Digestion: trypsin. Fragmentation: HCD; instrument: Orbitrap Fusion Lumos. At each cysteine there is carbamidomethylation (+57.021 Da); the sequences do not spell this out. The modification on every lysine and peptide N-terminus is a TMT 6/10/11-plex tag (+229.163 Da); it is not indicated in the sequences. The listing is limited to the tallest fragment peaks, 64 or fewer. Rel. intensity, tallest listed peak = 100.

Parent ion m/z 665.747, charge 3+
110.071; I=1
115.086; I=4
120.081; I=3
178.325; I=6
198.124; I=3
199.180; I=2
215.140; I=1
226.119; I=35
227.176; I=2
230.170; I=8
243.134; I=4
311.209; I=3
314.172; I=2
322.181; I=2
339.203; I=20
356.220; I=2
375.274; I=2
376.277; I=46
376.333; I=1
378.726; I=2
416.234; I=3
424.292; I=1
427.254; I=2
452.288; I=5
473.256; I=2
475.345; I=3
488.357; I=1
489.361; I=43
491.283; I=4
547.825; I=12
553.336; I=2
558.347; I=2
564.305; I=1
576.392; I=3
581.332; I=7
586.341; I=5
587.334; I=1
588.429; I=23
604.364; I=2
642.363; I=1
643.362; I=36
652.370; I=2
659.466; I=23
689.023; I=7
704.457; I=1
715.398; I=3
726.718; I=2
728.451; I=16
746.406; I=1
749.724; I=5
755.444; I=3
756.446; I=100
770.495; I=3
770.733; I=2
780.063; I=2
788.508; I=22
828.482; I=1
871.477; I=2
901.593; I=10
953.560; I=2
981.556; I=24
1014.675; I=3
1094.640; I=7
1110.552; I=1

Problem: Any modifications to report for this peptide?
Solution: The answer is no.

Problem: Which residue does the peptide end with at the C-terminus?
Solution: The residue is lysine (K).

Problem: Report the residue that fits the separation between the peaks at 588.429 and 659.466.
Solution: The peaks are 71.037 apart, matching alanine (A) with residue mass 71.037.

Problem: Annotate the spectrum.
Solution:
m/z 376.28: y1 +K
m/z 489.36: y2 +L
m/z 588.43: y3 +V
m/z 659.47: y4 +A
m/z 788.51: y5 +E
m/z 901.59: y6 +L
m/z 1014.68: y7 +L
m/z 416.23: b2 +AD
m/z 473.26: b3 +G
m/z 586.34: b4 +L
m/z 643.36: b5 +G
m/z 756.45: b6 +I
m/z 981.56: b8 +PQ
m/z 1094.64: b9 +L
m/z 770.50: y5-H2O
m/z 558.35: a4
m/z 728.45: a6
m/z 953.56: a8
m/z 198.12: internal-PQ-CO
m/z 199.18: internal-LL-CO
m/z 215.14: internal-LE-CO
m/z 226.12: internal-PQ
m/z 227.18: internal-LL
m/z 243.13: internal-LE
m/z 314.17: internal-LEA
m/z 339.20: internal-IPQ
m/z 356.22: internal-LLE
m/z 427.25: internal-LLEA
m/z 452.29: internal-IPQL
m/z 581.33: internal-PQLLE
m/z 652.37: internal-PQLLEA
m/z 230.17: cleaved tag

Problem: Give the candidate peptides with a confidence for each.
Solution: ADGLGIPQLLEAVLK
Match probability: 99%
Next best: none found

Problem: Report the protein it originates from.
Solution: Fucose mutarotase (FUOM, A2VDF0), residues 50 to 64.

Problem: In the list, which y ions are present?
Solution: y1, y2, y3, y4, y5, y6 and y7.